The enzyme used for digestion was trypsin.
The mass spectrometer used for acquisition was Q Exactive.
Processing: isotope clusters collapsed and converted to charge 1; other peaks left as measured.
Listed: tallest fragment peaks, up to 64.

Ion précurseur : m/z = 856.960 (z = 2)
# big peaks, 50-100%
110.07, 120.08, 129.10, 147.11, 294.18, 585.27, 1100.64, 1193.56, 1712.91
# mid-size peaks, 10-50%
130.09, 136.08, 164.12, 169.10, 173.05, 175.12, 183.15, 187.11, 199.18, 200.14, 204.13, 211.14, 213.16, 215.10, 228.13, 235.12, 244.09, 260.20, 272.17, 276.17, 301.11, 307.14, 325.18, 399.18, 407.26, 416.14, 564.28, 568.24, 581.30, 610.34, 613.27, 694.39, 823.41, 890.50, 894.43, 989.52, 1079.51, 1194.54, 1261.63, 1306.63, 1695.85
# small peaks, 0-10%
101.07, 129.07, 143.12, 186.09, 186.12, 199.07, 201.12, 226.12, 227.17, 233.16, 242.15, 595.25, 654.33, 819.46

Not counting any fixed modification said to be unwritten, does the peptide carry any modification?
Nope.

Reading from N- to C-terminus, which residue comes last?
Residue: lysine (K).

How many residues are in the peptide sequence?
The peptide has 15 residues.

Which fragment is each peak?
147.11 y1; 294.18 y2; 407.26 y3; 819.46 y7; 890.50 y8; 1100.64 y10; 215.10 b2; 613.27 b5; 823.41 b7; 894.43 b8; 1079.51 b10; 1193.56 b11; 1306.63 b12; 129.10 y1-H2O; 130.09 y1-NH3; 276.17 y2-H2O; 595.25 b5-H2O; 187.11 a2; 585.27 a5; 1712.91 precursor; 129.07 int. AG; 183.15 int. PL-CO; 186.09 int. GQ; 199.18 int. IL-CO; 200.14 int. NI-CO; 211.14 int. PL; 227.17 int. IL; 228.13 int. NI; 235.12 int. HP; 242.15 int. LAG; 399.18 int. FNH; 581.30 int. PLAGQN; 101.07 immonium Q; 110.07 immonium H; 120.08 immonium F

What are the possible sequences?
VDFNHPLAGQNILFK
Assignment confidence: confident, 99%

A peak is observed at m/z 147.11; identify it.
The peak at m/z 147.11 is the ion y1, which here means the last residue (K), charge 1+.

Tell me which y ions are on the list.
y1, y2, y3, y7, y8 and y10.

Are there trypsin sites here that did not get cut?
No missed cleavages.